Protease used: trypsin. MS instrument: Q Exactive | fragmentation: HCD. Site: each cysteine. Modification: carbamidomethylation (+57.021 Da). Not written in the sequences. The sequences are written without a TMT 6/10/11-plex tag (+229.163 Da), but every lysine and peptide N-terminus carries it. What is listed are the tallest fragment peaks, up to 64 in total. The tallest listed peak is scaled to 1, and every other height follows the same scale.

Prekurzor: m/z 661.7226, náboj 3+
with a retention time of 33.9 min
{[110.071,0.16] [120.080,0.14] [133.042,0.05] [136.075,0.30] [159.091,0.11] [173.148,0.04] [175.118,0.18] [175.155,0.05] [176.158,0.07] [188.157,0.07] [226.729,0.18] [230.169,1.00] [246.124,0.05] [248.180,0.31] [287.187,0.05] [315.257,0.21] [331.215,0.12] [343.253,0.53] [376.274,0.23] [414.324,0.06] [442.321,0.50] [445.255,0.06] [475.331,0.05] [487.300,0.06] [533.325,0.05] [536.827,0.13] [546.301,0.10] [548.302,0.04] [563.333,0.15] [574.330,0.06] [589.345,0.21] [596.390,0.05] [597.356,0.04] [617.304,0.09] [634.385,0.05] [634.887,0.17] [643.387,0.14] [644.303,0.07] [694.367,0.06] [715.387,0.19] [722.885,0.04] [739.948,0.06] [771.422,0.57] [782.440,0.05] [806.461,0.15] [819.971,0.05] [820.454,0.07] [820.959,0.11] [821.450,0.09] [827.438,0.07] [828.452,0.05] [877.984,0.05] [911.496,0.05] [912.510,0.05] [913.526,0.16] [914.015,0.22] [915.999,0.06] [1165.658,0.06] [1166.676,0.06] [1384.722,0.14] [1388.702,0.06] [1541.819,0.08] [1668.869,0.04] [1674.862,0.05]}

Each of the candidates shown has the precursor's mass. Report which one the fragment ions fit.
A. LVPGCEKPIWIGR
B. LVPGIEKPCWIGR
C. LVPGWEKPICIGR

Option C: LVPGWEKPICIGR.

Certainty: almost certain, 99%
Ions assigned:
ion	m/z
whole tag	230.169
y11²⁺	771.422
b1	343.253
b2	442.321
a1	315.257
y6	715.387
y1	175.118
b7²⁺	634.887
y7²⁺	536.827
y12²⁺	820.959
imm. W	159.091
y12²⁺ M+1	821.450
y11	1541.819
a2	414.324
b9²⁺	739.948
b6 M+1	912.510
b6	911.496
b4	596.390
b10²⁺	819.971
imm. C(cam)	133.042
y10²⁺	722.885